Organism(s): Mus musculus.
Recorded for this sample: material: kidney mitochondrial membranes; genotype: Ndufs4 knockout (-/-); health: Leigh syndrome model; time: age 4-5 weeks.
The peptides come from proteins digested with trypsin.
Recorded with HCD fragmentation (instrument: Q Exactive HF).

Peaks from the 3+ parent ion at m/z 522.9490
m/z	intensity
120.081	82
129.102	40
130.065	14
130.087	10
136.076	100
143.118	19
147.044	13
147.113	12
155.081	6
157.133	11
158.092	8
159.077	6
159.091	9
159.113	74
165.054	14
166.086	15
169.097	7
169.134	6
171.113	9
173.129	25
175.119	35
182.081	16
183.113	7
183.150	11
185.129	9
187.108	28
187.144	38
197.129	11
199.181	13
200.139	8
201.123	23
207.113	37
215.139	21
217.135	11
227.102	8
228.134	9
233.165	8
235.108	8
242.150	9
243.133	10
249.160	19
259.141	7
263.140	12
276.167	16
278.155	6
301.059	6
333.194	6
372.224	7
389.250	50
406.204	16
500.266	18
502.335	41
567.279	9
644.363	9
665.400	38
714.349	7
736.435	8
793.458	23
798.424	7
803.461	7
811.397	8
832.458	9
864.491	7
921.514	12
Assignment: SVIGMGTGAGAYILTR
Estimated confidence: 0.99
Formula: C68H115N19O21S
Error: +1.0 ppm
Bond coverage: 10 of 15
From protein: Protein NDRG1 (Ndrg1, Q62433)
Precursor neutral mass: 1565.825 Da
Peak assignments:
120.081	82	?
129.102	40	?
130.065	14	?
130.087	10	?
136.076	100	Y immonium
143.118	19	internal IG-CO
147.044	13	?
147.113	12	?
155.081	6	?
157.133	11	?
158.092	8	y1-NH3
159.077	6	internal GT
159.091	9	?
159.113	74	a2
165.054	14	?
166.086	15	?
169.097	7	b2-H2O
169.134	6	?
171.113	9	internal IG
173.129	25	?
175.119	35	y1
182.081	16	?
183.113	7	?
183.150	11	?
185.129	9	?
187.108	28	b2
187.144	38	internal LT-CO
197.129	11	internal LT-H2O
199.181	13	?
200.139	8	?
201.123	23	?
207.113	37	internal AY-CO
215.139	21	internal LT
217.135	11	?
227.102	8	?
228.134	9	?
233.165	8	?
235.108	8	internal AY
242.150	9	?
243.133	10	?
249.160	19	?
259.141	7	y2-NH3
263.140	12	?
276.167	16	y2
278.155	6	?
301.059	6	?
333.194	6	?
372.224	7	y3-NH3
389.250	50	y3
406.204	16	?
500.266	18	?
502.335	41	y4
567.279	9	?
644.363	9	?
665.400	38	y5
714.349	7	?
736.435	8	y6
793.458	23	y7
798.424	7	?
803.461	7	?
811.397	8	?
832.458	9	?
864.491	7	y8
921.514	12	y9